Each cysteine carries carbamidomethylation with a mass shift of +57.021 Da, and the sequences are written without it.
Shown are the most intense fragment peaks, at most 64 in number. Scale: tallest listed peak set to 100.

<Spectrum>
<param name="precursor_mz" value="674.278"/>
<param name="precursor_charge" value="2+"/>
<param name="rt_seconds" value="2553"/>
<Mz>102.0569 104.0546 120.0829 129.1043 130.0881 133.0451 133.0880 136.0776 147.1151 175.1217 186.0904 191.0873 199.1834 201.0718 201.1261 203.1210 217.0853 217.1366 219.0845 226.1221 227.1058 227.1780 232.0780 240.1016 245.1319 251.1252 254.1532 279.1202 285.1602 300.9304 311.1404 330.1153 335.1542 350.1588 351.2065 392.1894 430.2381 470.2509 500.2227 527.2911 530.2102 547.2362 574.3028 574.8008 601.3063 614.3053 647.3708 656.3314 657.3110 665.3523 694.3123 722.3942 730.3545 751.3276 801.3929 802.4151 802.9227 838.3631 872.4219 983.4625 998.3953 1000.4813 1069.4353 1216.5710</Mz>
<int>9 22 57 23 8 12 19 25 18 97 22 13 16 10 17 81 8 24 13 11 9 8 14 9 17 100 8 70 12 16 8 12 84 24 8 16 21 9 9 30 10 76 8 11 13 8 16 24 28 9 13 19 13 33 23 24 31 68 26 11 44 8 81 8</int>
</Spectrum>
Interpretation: FMACSGFPDCR
Match probability: 99%
Chemical formula: C56H82N16O17S3
Calculated monoisotopic mass: 1346.5206 Da
Bond coverage: 8 of 10
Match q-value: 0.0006
Protein's organism: Brochothrix thermosphacta
Order not shown by the fragments: F1-M2, P8-D9
Interpreted peaks:
a2	251.1252
y1	175.1217
y2	335.1542
y9	1069.4353
y4	547.2362
b2	279.1202
y7	838.3631
imm. F	120.0829
y8	998.3953
y6	751.3276
b3	350.1588
internal FP-CO	217.1366
imm. M	104.0546
internal FP	245.1319
internal AC	232.0780
y5	694.3123
imm. C(cam)	133.0451
y4-NH3	530.2102
Probable second peptide in the scan: MSEQAAESYGFK [z=2] - y1 147.1151, b2 219.0845, y3 351.2065, y5 601.3063, y6 730.3545, y7 801.3929, y8 872.4219, y9 1000.4813, y11 1216.5710

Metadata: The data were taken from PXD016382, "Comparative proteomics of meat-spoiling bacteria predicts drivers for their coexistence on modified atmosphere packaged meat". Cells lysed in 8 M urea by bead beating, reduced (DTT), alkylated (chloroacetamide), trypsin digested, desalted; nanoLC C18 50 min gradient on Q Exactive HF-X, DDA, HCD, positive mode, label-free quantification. Recorded for this sample: material: bacterial cells; medium: meat simulation medium; time: exponential growth phase. Enzymatic digestion was performed using trypsin. The peptide ions were fragmented by HCD; the mass spectrometer was Q Exactive HF-X.